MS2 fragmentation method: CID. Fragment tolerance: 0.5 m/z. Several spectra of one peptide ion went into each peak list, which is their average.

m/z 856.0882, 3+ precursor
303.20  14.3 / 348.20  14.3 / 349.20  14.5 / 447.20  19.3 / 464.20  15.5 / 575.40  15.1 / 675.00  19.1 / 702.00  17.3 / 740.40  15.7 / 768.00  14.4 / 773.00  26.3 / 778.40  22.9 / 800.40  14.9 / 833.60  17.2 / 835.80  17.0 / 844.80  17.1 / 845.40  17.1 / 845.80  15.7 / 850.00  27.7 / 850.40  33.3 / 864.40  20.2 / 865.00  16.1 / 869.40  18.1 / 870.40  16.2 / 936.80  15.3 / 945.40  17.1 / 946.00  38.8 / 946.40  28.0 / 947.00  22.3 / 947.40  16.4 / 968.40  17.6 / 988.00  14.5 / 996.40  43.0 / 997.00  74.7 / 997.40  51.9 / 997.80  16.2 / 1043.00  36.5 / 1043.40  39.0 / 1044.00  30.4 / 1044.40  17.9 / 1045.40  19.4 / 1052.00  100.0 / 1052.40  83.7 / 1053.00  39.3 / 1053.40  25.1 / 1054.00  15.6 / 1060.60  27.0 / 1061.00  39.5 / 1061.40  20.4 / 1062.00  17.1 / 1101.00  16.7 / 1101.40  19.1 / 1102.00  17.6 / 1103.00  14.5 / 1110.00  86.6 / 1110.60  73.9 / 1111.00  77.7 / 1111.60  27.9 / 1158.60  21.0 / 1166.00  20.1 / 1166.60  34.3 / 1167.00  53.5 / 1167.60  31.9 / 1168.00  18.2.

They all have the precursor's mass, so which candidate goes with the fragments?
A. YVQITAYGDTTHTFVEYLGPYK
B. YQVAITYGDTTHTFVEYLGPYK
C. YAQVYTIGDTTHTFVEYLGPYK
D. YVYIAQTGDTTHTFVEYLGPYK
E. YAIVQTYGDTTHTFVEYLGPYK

E fits best. b and y ion matches: 9 for A, 12 for B, 11 for C, 8 for D and 16 for E.

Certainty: 99%
Peak labels: [(348.20, "b3"), (447.20, "b4 or y4-NH3"), (464.20, "y4"), (575.40, "b5"), (740.40, "y6"), (778.40, "y13++ or y20+++"), (835.80, "y14++"), (850.40, "prec-H2O+++"), (864.40, "y15++"), (869.40, "y7"), (946.00, "y16++"), (968.40, "y8"), (996.40, "y17++"), (1052.00, "b18++"), (1061.00, "y18++"), (1110.00, "y19++"), (1167.00, "y20++")]